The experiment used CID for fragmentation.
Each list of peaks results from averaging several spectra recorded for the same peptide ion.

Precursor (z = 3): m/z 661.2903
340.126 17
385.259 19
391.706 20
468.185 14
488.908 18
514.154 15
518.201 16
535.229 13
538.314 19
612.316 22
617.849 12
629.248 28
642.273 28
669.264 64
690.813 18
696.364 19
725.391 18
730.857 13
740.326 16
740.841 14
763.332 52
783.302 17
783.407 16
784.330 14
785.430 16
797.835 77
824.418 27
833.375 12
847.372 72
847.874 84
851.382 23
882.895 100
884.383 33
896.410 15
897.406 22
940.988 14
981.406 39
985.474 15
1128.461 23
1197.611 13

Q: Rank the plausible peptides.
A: GC[+57.0215]AVN[+0.9840]THLFSMIDNMDR
Estimated confidence: almost certain

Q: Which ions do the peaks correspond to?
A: y4-NH3 at 518.201, y4 at 535.229, y16^3 at 642.273, y12^2 at 740.326, y6 at 763.332, y13^2 at 797.835, y14^2 at 847.372, y14^2 isotope at 847.874, y15^2 at 882.895, y8 at 981.406, y9 at 1128.461